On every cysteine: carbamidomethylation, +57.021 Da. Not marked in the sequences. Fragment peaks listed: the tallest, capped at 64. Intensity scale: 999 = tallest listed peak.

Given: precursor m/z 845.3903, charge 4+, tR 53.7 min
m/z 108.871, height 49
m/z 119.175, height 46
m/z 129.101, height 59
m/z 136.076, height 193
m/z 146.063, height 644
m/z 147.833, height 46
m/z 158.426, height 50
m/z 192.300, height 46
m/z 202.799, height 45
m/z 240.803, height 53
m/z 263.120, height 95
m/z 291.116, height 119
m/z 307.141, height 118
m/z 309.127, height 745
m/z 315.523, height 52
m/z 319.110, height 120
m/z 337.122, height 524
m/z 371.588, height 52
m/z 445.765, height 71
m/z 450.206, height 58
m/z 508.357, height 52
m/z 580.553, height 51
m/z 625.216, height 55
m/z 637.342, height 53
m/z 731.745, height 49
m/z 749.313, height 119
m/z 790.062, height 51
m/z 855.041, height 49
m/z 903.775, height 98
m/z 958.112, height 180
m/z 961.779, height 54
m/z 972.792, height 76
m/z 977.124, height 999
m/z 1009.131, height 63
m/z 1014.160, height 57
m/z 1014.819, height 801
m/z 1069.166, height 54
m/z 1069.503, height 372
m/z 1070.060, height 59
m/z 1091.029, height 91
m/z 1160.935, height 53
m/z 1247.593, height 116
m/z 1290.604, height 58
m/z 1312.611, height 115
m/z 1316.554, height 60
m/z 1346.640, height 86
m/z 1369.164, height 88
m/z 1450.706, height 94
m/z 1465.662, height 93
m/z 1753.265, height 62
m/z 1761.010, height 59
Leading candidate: (ac)-MYLGYEYVTAIRNLREGTCPEAPTDECK
Chance of being right: 90%
Modified residues: acetylation on the N-terminus; Chemical formula: C145H224N38O49S3; Error: -1.3 ppm; Matched intensity: 65%; Cleavages seen: 9 of 27; Protein match: Serotransferrin (TF, P02787); Organism: Homo sapiens; Precursor neutral mass: 3377.532 Da
Peak annotations:
m/z 108.871, height 49, label ?
m/z 119.175, height 46, label ?
m/z 129.101, height 59, label y1-H2O
m/z 136.076, height 193, label imm(Y)
m/z 146.063, height 644, label a1
m/z 147.833, height 46, label ?
m/z 158.426, height 50, label ?
m/z 192.300, height 46, label ?
m/z 202.799, height 45, label ?
m/z 240.803, height 53, label ?
m/z 263.120, height 95, label ?
m/z 291.116, height 119, label ?
m/z 307.141, height 118, label y2
m/z 309.127, height 745, label a2
m/z 315.523, height 52, label ?
m/z 319.110, height 120, label b2-H2O
m/z 337.122, height 524, label b2
m/z 371.588, height 52, label ?
m/z 445.765, height 71, label ?
m/z 450.206, height 58, label b3
m/z 508.357, height 52, label ?
m/z 580.553, height 51, label ?
m/z 625.216, height 55, label ?
m/z 637.342, height 53, label ?
m/z 731.745, height 49, label ?
m/z 749.313, height 119, label y6
m/z 790.062, height 51, label ?
m/z 855.041, height 49, label ?
m/z 903.775, height 98, label y23+++
m/z 958.112, height 180, label y24+++
m/z 961.779, height 54, label ?
m/z 972.792, height 76, label ?
m/z 977.124, height 999, label y25+++
m/z 1009.131, height 63, label ?
m/z 1014.160, height 57, label ?
m/z 1014.819, height 801, label y26+++
m/z 1069.166, height 54, label y27+++
m/z 1069.503, height 372, label ?
m/z 1070.060, height 59, label ?
m/z 1091.029, height 91, label ?
m/z 1160.935, height 53, label ?
m/z 1247.593, height 116, label ?
m/z 1290.604, height 58, label y22++
m/z 1312.611, height 115, label ?
m/z 1316.554, height 60, label ?
m/z 1346.640, height 86, label b11
m/z 1369.164, height 88, label ?
m/z 1450.706, height 94, label ?
m/z 1465.662, height 93, label ?
m/z 1753.265, height 62, label ?
m/z 1761.010, height 59, label ?

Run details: organism=Homo sapiens. Proteins were digested with trypsin. Fragmented by HCD.